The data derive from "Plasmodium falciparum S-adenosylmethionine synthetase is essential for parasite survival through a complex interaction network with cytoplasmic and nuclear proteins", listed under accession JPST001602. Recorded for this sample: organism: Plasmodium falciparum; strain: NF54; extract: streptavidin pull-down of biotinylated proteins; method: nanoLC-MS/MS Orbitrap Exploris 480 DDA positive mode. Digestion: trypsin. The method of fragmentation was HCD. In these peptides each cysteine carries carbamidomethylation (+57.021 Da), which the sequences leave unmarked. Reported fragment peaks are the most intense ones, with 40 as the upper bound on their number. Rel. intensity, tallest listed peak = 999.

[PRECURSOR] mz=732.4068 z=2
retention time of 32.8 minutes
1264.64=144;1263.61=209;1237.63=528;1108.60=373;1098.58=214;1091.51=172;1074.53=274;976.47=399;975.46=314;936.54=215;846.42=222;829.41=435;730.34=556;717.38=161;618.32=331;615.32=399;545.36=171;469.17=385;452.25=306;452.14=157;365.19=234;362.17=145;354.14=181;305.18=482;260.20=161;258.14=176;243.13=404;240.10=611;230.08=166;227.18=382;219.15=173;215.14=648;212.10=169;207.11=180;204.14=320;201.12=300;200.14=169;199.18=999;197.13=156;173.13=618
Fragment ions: y2 = 260.20 | y5 = 545.36 | y8 = 936.54 | y10 = 1108.60 | y11 = 1237.63 | b2 = 227.18 | a2 = 199.18
Proposed peptide: IIEGDYEVALTIK
Conf.: 0.80
Alternatives: -